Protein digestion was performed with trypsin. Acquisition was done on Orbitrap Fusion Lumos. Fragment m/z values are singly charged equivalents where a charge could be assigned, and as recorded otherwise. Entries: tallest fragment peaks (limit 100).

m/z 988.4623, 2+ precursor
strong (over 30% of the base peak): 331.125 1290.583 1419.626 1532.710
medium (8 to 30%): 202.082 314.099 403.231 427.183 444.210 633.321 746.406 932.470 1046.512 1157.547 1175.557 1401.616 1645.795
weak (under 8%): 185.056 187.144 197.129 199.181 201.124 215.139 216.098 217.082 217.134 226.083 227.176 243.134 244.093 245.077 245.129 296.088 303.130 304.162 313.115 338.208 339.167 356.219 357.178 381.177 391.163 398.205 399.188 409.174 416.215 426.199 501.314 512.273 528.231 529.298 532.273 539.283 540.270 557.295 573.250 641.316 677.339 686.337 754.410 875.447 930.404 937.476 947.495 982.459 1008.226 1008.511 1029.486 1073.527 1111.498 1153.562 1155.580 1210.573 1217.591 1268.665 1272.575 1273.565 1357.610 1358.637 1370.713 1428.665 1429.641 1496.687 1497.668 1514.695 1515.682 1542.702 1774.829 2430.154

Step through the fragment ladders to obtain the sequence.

The precursor has m/z 988.4623 and charge 2+, which gives a neutral mass of 1974.910 Da.

y series, read from the C-terminus, starting from water plus a proton (19.018):
y2 304.162: +285.144 = a mass that would fit E + R, or V + W
y3 403.231: +99.069 = V
y4 532.273: +129.042 = E
y5 633.321: +101.048 = T
y6 746.406: +113.085 = L/I
y7 875.447: +129.041 = E
y8 932.470: +57.023 = G
y9 1046.512: +114.042 = N
y10 1175.557: +129.045 = E
y11 1290.583: +115.026 = D
y12 1419.626: +129.043 = E
y13 1532.710: +113.084 = L/I
y14 1645.795: +113.085 = L/I
y15 1774.829: +129.034 = E
Step from the last y ion to MH+: 201.09 = a mass that would fit N + S

The b series goes from the N-terminus, and its starting value is a proton (1.007):
b2 202.082: +201.075 = a mass that would fit N + S
b3 331.125: +129.043 = E
b4 444.210: +113.085 = L/I
b5 557.295: +113.085 = L/I
b6 686.337: +129.042 = E
b8 930.404: +244.067 = a mass that would fit D + E

What the steps support is (201.075 Da)ELLEDENGELTEV(285.144 Da); they leave the rest open. Leu and Ile weigh the same, so both are written L.

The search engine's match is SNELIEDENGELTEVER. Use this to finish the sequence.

- SN: calculated 201.075, observed 201.075
- ER: calculated 285.144, observed 285.144
Peptide mass: 1974.902 Da (calculated).

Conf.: 99%
Labelled peaks:
b2-17: 185.056
internal LT-28: 187.144
internal LT-18: 197.129
internal LI-28: 199.181
b2: 202.082
internal LT: 215.139
internal NE-28: 216.098
internal ED-28: 217.082
internal NE-18: 226.083
internal LI: 227.176
internal EL: 243.134
internal NE: 244.093
internal ED: 245.077
a3: 303.130
y2: 304.162
b3-18: 313.115
b3-17: 314.099
b3: 331.125
internal ELI-18: 338.208
internal NEL-18: 339.167
internal ELI: 356.219
internal NEL: 357.178
y3: 403.231
a4: 416.215
b4-18: 426.199
b4-17: 427.183
b4: 444.210
a5: 529.298
y4: 532.273
b5-18: 539.283
b5-17: 540.270
b5: 557.295
y5: 633.321
b6: 686.337
y6: 746.406
y7: 875.447
b8: 930.404
y8: 932.470
y9-17: 1029.486
y9: 1046.512
y10-18: 1157.547
y10: 1175.557
y11-18: 1272.575
y11-17: 1273.565
y11: 1290.583
y12-18: 1401.616
y12: 1419.626
y13-18: 1514.695
y13-17: 1515.682
y13: 1532.710
y14: 1645.795
y15: 1774.829